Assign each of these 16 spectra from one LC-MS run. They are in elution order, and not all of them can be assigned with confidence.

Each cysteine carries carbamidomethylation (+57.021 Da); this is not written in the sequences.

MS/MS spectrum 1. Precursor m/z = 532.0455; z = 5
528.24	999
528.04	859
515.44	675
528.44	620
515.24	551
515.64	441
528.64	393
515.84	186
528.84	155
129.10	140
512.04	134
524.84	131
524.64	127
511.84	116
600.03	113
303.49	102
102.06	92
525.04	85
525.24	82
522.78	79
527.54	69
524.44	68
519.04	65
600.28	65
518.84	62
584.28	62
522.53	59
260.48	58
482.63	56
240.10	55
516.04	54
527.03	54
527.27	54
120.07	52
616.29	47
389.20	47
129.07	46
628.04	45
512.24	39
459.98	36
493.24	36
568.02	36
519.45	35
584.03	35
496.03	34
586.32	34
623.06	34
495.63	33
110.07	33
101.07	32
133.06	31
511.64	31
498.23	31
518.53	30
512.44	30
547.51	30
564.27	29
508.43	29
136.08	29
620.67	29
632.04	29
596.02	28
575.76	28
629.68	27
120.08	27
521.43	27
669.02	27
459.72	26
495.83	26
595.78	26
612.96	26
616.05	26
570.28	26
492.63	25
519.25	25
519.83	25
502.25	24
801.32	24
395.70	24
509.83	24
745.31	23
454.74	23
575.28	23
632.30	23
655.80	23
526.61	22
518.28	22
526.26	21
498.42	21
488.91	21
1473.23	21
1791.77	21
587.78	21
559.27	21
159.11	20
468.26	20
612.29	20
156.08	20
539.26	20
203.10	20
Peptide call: unknown

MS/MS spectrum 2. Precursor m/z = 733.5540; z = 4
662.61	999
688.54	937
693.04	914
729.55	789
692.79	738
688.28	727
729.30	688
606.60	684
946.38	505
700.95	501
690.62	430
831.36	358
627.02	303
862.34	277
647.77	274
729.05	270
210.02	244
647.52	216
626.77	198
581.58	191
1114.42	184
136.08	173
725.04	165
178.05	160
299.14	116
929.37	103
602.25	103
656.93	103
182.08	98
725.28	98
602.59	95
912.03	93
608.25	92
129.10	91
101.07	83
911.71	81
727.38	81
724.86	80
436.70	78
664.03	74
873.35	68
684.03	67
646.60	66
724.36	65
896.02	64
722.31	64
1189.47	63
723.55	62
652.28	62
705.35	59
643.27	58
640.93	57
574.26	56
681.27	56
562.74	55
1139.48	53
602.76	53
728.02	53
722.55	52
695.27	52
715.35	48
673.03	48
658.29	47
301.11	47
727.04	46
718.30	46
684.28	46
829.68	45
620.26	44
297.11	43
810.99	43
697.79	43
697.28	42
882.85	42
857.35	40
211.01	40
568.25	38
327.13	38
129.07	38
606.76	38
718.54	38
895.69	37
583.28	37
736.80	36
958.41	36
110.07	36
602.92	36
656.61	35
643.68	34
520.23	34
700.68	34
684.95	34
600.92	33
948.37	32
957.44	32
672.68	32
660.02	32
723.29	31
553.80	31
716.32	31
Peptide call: GATDRSQDDGGENRSRDHDYRDMDY
Assignment confidence: 95%
Fragment matches: 101.07 = a(2), 110.07 = H immonium, 129.07 = b(2), 136.08 = Y immonium, 182.08 = y(1), 297.11 = y(2), 301.11 = int. GEN, 327.13 = b(4)-H2O, 568.25 = b(16)^3+, 581.58 = y(13)^3+, 606.60 = b(17)^3+, 652.28 = b(18)^3+, 662.61 = y(16)^3+, 681.27 = y(5)-H2O, 684.28 = y(10)-H2O^2+, 690.62 = b(19)^3+, 700.95 = y(17)^3+, 729.05 = precursor-H2O^4+, 729.30 = precursor-NH3^4+, 729.55 = precursor-NH3^4+ isotope, 736.80 = y(11)^2+, 810.99 = y(20)^3+, 831.36 = b(8), 862.34 = y(6), 946.38 = b(9), 1114.42 = y(8), 1189.47 = b(12)

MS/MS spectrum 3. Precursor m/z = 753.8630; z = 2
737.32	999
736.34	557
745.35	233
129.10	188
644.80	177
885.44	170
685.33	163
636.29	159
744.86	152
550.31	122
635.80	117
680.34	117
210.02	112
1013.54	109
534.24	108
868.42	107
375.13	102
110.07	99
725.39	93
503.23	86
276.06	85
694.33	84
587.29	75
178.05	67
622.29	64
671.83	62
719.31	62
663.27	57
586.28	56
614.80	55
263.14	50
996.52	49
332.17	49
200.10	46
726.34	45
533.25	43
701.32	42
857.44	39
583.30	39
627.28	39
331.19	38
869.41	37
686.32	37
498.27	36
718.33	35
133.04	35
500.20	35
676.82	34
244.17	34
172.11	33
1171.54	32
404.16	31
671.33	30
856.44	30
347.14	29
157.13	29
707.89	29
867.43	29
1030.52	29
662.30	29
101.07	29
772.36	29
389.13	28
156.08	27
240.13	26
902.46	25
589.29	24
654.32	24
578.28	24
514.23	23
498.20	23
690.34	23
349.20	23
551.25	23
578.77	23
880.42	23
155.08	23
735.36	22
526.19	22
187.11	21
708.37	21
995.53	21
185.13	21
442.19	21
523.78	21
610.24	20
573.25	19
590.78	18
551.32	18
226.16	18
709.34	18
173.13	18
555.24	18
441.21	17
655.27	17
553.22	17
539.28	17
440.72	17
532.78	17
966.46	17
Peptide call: no peptide assigned

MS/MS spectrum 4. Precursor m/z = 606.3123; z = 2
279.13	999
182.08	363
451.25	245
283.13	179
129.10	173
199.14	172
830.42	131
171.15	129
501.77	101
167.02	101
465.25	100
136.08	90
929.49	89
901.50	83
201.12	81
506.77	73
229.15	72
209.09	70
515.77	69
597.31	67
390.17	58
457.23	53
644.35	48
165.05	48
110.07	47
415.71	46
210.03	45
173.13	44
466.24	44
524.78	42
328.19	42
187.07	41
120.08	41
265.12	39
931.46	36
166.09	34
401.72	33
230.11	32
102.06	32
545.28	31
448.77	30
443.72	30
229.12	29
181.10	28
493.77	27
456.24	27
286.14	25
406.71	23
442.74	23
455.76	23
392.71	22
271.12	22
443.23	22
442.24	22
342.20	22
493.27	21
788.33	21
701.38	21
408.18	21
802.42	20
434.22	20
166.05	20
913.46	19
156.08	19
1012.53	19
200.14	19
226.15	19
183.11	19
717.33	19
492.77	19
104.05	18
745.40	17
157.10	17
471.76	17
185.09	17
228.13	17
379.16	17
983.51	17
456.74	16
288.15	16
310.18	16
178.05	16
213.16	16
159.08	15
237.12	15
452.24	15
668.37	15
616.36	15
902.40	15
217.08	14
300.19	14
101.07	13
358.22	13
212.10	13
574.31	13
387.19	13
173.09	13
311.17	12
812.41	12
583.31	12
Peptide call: MREKVGEVTY
Assignment confidence: 90%
Fragment matches: 102.06 = E immonium, 104.05 = M immonium, 136.08 = Y immonium, 182.08 = y(1), 265.12 = y(2)-H2O, 271.12 = b(2)-NH3, 283.13 = y(2), 286.14 = int. VGE, 288.15 = b(2), 387.19 = int. GEVT, 406.71 = b(7)-H2O^2+, 415.71 = b(7)^2+, 456.24 = b(8)-H2O^2+, 465.25 = b(8)^2+, 506.77 = b(9)-H2O^2+, 515.77 = b(9)^2+, 545.28 = b(4), 597.31 = precursor-H2O^2+, 616.36 = a(5), 644.35 = b(5), 701.38 = b(6), 802.42 = a(7), 812.41 = b(7)-H2O, 830.42 = b(7), 929.49 = b(8)

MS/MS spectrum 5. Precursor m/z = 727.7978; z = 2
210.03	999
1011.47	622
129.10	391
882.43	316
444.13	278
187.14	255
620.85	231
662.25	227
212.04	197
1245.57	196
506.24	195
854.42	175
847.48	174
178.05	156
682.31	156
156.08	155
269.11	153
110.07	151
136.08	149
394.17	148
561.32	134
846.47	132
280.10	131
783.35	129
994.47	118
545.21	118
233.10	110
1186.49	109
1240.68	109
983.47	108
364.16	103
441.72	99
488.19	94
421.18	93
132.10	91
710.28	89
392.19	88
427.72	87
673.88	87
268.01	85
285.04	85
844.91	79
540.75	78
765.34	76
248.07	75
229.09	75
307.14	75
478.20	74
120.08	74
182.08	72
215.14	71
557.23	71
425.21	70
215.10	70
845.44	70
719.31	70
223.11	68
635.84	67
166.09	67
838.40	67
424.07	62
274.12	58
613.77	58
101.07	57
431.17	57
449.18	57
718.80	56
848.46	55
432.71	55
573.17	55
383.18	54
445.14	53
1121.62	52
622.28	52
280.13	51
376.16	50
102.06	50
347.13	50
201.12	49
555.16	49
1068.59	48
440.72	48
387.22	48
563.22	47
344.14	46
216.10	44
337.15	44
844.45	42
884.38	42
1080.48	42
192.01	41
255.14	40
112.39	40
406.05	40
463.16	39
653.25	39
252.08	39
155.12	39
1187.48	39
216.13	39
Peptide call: unassigned

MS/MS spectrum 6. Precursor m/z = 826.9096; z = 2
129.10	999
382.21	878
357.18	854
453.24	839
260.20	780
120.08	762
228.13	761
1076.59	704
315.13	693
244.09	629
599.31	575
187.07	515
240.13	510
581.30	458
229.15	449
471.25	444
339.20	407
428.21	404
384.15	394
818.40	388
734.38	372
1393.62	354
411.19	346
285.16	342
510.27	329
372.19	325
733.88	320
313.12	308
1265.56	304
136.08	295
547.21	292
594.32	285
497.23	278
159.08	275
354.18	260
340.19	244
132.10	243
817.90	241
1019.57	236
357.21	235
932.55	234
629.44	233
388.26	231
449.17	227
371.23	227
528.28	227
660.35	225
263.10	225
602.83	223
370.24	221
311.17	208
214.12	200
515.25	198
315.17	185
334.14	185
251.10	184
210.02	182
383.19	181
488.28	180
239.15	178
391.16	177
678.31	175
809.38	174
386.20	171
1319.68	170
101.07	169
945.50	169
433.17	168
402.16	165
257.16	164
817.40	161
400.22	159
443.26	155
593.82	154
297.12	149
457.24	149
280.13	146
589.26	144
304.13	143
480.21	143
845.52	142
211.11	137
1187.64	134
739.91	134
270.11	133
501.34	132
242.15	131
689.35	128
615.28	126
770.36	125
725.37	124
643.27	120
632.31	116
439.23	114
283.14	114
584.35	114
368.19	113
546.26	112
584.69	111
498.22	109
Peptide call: GEFDQGSSSEKIQKL
Assignment confidence: 90%
Fragment matches: 101.07 = Q immonium, 120.08 = F immonium, 132.10 = y(1), 159.08 = a(2), 187.07 = b(2), 260.20 = y(2), 334.14 = b(3), 370.24 = y(3)-H2O, 371.23 = y(3)-NH3, 388.26 = y(3), 391.16 = int. FDQ, 449.17 = b(4), 501.34 = y(4), 593.82 = y(11)-H2O^2+, 594.32 = y(11)-NH3^2+, 602.83 = y(11)^2+, 629.44 = y(5), 660.35 = y(12)^2+, 725.37 = y(13)-NH3^2+, 733.88 = y(13)^2+, 734.38 = y(13)^2+ isotope, 817.90 = precursor-H2O^2+, 818.40 = precursor-NH3^2+, 845.52 = y(7), 932.55 = y(8), 1019.57 = y(9), 1076.59 = y(10), 1187.64 = y(11)-NH3, 1265.56 = b(12), 1319.68 = y(12), 1393.62 = b(13)

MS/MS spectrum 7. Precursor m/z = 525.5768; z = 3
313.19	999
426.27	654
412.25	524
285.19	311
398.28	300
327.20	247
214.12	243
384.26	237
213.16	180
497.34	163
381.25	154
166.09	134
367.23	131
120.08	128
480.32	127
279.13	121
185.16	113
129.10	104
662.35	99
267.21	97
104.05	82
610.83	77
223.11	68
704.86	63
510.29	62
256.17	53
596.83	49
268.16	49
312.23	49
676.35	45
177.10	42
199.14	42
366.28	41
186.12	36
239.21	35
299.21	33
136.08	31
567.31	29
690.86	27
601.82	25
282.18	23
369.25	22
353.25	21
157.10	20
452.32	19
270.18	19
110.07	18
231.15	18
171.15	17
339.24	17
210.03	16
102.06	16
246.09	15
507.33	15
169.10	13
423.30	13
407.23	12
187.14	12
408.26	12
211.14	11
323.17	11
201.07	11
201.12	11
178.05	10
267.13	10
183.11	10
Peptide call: unassigned

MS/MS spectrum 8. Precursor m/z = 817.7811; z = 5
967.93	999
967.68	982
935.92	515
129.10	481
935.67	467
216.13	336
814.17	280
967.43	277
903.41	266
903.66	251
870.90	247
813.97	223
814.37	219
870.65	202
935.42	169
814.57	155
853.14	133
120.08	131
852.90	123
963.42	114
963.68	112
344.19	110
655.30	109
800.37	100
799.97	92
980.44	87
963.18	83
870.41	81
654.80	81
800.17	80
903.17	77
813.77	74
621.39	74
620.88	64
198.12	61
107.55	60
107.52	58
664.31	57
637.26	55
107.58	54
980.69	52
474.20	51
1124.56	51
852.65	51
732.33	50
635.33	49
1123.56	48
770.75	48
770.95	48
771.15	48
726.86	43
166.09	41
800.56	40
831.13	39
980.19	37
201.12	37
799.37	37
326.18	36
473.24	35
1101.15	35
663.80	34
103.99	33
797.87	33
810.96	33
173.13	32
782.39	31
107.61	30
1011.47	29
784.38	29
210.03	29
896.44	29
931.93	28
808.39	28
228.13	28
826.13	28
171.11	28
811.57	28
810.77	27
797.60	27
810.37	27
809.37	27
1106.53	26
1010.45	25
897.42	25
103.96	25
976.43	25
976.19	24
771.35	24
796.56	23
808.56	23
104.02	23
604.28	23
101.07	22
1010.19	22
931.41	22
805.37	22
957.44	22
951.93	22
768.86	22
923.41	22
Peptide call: unassigned

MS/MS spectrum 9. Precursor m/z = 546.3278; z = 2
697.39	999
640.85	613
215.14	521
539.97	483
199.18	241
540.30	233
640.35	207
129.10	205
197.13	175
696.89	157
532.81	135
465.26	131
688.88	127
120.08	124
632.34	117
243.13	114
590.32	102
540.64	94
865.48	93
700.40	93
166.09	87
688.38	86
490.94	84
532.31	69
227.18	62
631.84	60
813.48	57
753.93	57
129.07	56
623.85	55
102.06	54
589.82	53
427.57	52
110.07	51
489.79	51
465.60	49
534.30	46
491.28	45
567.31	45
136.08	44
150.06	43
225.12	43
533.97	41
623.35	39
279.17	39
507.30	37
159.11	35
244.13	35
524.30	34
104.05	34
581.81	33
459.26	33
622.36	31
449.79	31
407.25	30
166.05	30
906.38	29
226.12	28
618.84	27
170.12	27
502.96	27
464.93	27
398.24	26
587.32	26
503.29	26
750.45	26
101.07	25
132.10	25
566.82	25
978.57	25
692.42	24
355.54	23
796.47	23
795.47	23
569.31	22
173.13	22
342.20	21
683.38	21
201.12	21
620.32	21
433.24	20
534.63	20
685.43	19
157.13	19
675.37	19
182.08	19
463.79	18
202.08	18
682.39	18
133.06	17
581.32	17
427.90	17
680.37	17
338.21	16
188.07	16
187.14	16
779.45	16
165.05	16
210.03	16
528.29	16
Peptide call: LLDKSKQLF
Assignment confidence: 98%
Fragment matches: 101.07 = Q immonium, 120.08 = F immonium, 166.09 = y(1), 199.18 = a(2), 227.18 = b(2), 279.17 = y(2), 342.20 = b(3), 398.24 = b(7)-H2O^2+, 407.25 = b(7)^2+, 433.24 = y(7)^2+, 463.79 = b(8)^2+, 489.79 = y(8)^2+, 540.30 = b(5)-NH3, 622.36 = y(5), 685.43 = b(6), 750.45 = y(6), 795.47 = b(7)-H2O, 796.47 = b(7)-NH3, 813.48 = b(7), 865.48 = y(7), 978.57 = y(8)

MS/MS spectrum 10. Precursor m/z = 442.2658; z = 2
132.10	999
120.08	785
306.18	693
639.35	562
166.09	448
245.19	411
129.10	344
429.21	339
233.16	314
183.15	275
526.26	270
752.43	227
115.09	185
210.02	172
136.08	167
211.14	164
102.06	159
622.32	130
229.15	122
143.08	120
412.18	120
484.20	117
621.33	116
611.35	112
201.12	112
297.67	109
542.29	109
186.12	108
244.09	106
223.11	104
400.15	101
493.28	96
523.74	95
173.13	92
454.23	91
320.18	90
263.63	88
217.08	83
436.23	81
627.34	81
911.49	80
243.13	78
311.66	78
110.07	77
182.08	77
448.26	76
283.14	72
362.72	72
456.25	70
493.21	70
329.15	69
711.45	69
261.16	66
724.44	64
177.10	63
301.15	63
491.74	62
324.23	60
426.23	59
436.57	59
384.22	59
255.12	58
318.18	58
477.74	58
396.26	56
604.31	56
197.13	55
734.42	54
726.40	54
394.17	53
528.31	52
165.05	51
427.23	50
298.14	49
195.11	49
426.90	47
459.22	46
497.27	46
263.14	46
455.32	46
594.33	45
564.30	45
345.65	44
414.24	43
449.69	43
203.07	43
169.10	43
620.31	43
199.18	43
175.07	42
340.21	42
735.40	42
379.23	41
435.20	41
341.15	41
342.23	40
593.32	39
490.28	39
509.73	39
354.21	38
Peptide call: GKDQPIIL
Assignment confidence: 90%
Fragment matches: 132.10 = y(1), 169.10 = b(2)-NH3, 186.12 = b(2), 245.19 = y(2), 255.12 = b(5)-NH3^2+, 263.63 = b(5)^2+, 283.14 = b(3)-H2O, 301.15 = b(3), 311.66 = b(6)-NH3^2+, 320.18 = b(6)^2+, 324.23 = int. PII, 341.15 = int. DQP, 412.18 = b(4)-NH3, 429.21 = b(4), 454.23 = int. DQPI, 455.32 = y(4), 526.26 = b(5), 611.35 = a(6), 621.33 = b(6)-H2O, 622.32 = b(6)-NH3, 639.35 = b(6), 724.44 = a(7), 734.42 = b(7)-H2O, 735.40 = b(7)-NH3, 752.43 = b(7)

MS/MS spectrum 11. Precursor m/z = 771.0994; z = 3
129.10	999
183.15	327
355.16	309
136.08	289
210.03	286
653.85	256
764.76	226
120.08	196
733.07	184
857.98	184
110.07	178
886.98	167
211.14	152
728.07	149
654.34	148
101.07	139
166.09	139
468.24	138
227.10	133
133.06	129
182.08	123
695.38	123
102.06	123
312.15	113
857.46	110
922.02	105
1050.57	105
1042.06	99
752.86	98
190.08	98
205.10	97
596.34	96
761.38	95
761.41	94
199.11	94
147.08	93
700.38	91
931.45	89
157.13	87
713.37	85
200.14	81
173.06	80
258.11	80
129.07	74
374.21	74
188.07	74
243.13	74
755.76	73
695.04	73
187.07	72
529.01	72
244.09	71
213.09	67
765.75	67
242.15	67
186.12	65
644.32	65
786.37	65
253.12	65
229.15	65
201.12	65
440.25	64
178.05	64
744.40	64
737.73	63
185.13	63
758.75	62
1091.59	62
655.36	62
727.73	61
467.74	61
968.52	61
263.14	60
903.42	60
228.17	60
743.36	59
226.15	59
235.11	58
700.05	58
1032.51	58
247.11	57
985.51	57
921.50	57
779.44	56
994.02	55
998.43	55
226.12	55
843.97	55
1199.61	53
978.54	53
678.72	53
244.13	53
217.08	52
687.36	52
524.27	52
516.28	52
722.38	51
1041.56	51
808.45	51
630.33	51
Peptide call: no reliable match

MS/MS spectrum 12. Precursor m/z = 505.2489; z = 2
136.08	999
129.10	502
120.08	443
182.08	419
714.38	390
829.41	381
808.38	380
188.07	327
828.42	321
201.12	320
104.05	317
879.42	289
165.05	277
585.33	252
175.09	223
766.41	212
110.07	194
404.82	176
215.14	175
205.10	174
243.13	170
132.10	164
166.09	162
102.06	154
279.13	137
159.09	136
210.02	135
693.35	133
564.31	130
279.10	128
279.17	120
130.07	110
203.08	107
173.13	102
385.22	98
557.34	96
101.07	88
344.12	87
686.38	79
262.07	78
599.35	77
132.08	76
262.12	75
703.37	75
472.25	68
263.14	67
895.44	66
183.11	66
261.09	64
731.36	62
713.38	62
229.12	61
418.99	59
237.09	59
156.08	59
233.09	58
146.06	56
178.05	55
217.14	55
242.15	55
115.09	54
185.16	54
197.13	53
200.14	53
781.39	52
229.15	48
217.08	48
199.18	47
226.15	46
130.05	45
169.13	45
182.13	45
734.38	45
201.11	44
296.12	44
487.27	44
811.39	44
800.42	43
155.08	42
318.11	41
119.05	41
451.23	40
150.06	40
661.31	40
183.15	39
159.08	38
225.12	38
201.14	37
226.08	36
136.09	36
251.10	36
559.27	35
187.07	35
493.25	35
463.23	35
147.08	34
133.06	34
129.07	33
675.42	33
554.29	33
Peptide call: DLRSLENY
Assignment confidence: 95%
Fragment matches: 102.06 = E immonium, 136.08 = Y immonium, 182.08 = y(1), 201.12 = a(2), 229.12 = b(2), 279.10 = y(2)-NH3, 296.12 = y(2), 385.22 = b(3), 472.25 = b(4), 585.33 = b(5), 686.38 = a(6), 714.38 = b(6), 781.39 = y(6), 811.39 = b(7)-NH3, 828.42 = b(7)

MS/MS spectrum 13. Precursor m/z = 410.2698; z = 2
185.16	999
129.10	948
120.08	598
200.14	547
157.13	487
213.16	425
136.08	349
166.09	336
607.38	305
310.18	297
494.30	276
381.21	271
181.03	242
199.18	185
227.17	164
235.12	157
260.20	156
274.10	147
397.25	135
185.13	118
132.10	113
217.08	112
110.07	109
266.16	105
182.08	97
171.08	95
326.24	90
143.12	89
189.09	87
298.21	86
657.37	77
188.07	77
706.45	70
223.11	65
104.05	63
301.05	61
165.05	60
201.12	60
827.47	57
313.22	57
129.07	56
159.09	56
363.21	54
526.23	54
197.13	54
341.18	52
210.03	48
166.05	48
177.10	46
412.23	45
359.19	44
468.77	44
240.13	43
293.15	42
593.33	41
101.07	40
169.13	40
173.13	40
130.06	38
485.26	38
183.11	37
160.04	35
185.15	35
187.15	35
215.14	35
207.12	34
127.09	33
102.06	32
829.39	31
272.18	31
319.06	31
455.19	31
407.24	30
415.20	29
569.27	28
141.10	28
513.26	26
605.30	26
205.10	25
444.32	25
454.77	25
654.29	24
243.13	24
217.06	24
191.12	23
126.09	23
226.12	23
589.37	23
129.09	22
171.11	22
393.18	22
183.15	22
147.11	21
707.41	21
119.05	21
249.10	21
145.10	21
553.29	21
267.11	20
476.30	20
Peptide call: IVIIAKY
Assignment confidence: 95%
Fragment matches: 136.08 = Y immonium, 182.08 = y(1), 185.16 = a(2), 213.16 = b(2), 293.15 = y(2)-NH3, 298.21 = int. IIA, 310.18 = y(2), 313.22 = int. IAK, 326.24 = b(3), 381.21 = y(3), 607.38 = y(5), 706.45 = y(6)

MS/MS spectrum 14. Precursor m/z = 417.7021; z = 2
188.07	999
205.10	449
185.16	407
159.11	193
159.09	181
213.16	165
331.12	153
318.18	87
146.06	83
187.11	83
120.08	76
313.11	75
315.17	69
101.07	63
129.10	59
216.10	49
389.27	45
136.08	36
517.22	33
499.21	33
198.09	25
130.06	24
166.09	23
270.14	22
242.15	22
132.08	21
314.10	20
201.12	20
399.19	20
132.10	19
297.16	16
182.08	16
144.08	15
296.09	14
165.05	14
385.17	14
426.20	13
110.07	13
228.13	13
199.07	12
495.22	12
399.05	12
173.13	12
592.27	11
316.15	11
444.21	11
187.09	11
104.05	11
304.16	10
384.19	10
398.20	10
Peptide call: SVQSDIW
Assignment confidence: 70%
Fragment matches: 101.07 = Q immonium, 159.09 = W immonium, 159.11 = a(2), 187.09 = y(1)-H2O, 187.11 = b(2), 205.10 = y(1), 297.16 = b(3)-H2O, 313.11 = int. QSD-H2O, 315.17 = b(3), 316.15 = int. SDI, 318.18 = y(2), 331.12 = int. QSD, 384.19 = b(4)-H2O, 385.17 = b(4)-NH3, 444.21 = int. QSDI, 499.21 = b(5)-H2O, 517.22 = b(5)

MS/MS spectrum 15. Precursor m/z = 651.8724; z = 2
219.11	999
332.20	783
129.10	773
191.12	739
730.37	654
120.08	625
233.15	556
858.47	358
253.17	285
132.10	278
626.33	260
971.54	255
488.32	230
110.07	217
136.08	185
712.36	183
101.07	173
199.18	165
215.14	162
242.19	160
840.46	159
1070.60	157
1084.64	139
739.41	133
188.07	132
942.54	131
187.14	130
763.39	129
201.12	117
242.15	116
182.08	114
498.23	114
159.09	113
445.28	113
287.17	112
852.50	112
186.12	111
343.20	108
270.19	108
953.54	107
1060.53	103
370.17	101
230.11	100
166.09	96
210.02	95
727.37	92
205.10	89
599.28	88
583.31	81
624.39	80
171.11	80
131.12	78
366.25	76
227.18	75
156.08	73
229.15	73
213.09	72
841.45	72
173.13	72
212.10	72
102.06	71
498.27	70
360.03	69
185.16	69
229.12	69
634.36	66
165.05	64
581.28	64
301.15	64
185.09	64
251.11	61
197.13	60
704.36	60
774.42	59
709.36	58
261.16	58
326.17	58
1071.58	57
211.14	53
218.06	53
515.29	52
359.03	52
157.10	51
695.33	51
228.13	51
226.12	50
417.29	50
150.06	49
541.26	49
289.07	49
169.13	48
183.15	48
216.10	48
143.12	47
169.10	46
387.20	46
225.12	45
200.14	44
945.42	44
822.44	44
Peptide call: AFIIKPGSGAQTL
Assignment confidence: 99%
Fragment matches: 101.07 = Q immonium, 120.08 = F immonium, 132.10 = y(1), 191.12 = a(2), 199.18 = int. II-CO, 212.10 = int. QT-H2O, 215.14 = y(2)-H2O, 216.10 = int. SGA, 219.11 = b(2), 227.18 = int. II, 230.11 = int. QT, 233.15 = y(2), 242.19 = int. IK, 261.16 = int. FI, 301.15 = int. AQT, 332.20 = b(3), 343.20 = y(3)-H2O, 370.17 = int. PGSGA, 417.29 = a(4), 445.28 = b(4), 498.23 = int. PGSGAQ, 712.36 = y(8)-H2O, 730.37 = y(8), 840.46 = y(9)-H2O, 841.45 = y(9)-NH3, 858.47 = y(9), 942.54 = b(10), 953.54 = y(10)-H2O, 971.54 = y(10), 1070.60 = b(11), 1084.64 = y(11)

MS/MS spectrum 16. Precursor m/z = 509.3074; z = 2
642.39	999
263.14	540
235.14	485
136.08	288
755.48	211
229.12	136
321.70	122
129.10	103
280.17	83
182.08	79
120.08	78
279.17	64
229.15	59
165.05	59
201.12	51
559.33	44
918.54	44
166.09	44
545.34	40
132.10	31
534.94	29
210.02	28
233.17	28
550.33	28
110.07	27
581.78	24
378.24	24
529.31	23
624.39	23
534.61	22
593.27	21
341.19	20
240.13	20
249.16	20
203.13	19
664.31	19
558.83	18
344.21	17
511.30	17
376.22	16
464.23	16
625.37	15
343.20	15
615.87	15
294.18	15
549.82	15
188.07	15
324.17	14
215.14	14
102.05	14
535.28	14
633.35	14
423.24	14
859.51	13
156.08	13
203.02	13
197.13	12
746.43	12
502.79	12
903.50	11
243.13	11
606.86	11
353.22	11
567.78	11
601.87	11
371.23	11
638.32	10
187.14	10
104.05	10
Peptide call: VYIPSRVAL
Assignment confidence: 95%
Fragment matches: 132.10 = y(1), 136.08 = Y immonium, 235.14 = a(2), 263.14 = b(2), 321.70 = y(6)^2+, 341.19 = int. PSR, 376.22 = b(3), 378.24 = y(7)^2+, 511.30 = int. PSRVA, 545.34 = y(5), 625.37 = y(6)-NH3, 642.39 = y(6), 755.48 = y(7), 918.54 = y(8)

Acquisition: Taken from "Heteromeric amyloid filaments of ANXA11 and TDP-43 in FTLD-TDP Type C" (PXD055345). Derived from Homo sapiens. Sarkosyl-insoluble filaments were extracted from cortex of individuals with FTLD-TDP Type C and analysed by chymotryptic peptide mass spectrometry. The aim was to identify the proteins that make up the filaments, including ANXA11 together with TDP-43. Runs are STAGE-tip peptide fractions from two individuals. Recorded for this sample: material: prefrontal cortex, sarkosyl-insoluble filament extract; clinical group: FTLD-TDP type C; extract: sarkosyl-insoluble, chymotrypsin digest; fraction: 1. Enzyme: chymotrypsin. Acquisition: HCD on Q Exactive Plus.